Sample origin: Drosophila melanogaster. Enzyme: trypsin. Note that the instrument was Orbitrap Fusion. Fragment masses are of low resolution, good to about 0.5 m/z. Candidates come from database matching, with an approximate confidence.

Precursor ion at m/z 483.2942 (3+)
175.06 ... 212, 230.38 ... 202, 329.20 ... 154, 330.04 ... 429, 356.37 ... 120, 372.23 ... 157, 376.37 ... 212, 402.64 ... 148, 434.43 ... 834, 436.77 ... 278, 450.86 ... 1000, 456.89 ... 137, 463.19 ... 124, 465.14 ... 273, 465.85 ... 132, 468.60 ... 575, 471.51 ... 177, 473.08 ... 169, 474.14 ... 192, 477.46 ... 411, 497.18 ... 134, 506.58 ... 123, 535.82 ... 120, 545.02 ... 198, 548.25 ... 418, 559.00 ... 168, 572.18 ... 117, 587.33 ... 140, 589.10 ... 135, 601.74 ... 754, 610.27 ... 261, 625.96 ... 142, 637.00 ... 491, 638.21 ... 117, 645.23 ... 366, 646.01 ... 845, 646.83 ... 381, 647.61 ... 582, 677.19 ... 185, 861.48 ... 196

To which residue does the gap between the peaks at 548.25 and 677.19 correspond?
The spacing of 128.94 matches glutamate (E), whose residue mass is 129.04.

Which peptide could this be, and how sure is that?
* (+229.16)-K(+229.16)ALESTNAR [99%]

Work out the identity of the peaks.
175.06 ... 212 y1, 230.38 ... 202 ?, 329.20 ... 154 ?, 330.04 ... 429 ?, 356.37 ... 120 ?, 372.23 ... 157 ?, 376.37 ... 212 ?, 402.64 ... 148 ?, 434.43 ... 834 ?, 436.77 ... 278 ?, 450.86 ... 1000 b4++, 456.89 ... 137 ?, 463.19 ... 124 ?, 465.14 ... 273 ?, 465.85 ... 132 ?, 468.60 ... 575 ?, 471.51 ... 177 ?, 473.08 ... 169 ?, 474.14 ... 192 ?, 477.46 ... 411 prec-H2O+++, 497.18 ... 134 ?, 506.58 ... 123 ?, 535.82 ... 120 b6-H2O++, 545.02 ... 198 b6++, 548.25 ... 418 y5, 559.00 ... 168 ?, 572.18 ... 117 ?, 587.33 ... 140 b1, 589.10 ... 135 ?, 601.74 ... 754 b7++, 610.27 ... 261 ?, 625.96 ... 142 ?, 637.00 ... 491 ?, 638.21 ... 117 ?, 645.23 ... 366 ?, 646.01 ... 845 ?, 646.83 ... 381 ?, 647.61 ... 582 ?, 677.19 ... 185 y6, 861.48 ... 196 y8

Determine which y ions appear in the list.
y1, y5, y6 and y8.

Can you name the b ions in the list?
b1, b4, b6 and b7.